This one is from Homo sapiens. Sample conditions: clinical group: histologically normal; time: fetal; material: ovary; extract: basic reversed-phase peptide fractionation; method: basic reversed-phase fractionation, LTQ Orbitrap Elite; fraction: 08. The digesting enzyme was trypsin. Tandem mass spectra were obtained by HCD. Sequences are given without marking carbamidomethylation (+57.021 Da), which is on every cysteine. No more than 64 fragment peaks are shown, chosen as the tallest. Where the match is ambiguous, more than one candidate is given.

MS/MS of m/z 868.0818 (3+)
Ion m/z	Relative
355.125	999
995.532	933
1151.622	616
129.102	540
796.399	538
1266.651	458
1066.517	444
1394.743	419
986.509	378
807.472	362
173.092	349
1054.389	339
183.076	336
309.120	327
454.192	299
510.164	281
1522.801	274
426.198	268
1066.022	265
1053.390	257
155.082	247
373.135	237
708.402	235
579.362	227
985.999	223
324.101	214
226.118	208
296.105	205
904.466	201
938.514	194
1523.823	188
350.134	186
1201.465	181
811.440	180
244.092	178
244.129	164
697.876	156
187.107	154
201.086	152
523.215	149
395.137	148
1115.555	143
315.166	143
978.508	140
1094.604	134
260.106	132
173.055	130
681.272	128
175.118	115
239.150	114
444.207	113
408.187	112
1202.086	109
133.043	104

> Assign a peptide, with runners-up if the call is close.
EAGDVCYADVQKDGVGMVEYLRK (99%)

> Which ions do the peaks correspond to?
129.102 [y_1-H2O], 133.043 [imm. C(cam)], 173.055 [int GD], 173.092 [a_2], 183.076 [b_2-H2O], 201.086 [b_2], 244.092 [int AGD], 244.129 [int KD], 260.106 [int VC], 296.105 [int CY-CO], 324.101 [int CY], 350.134 [int YAD], 355.125 [b_4-H2O], 373.135 [b_4], 395.137 [int CYA], 454.192 [b_5-H2O], 510.164 [int CYAD], 579.362 [y_4], 697.876 [y_12^2], 708.402 [y_5], 807.472 [y_6], 811.440 [y_14^2], 904.466 [y_16^2], 938.514 [y_7], 978.508 [y_8-NH3], 985.999 [y_17^2], 986.509 [y_17^2 isotope], 995.532 [y_8], 1066.022 [y_18^2], 1066.517 [y_18^2 isotope], 1094.604 [y_9], 1115.555 [y_19^2], 1151.622 [y_10], 1266.651 [y_11], 1394.743 [y_12], 1522.801 [y_13]

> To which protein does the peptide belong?
Serine/arginine-rich splicing factor 9 (SRSF9, Q13242), residues 133 to 155.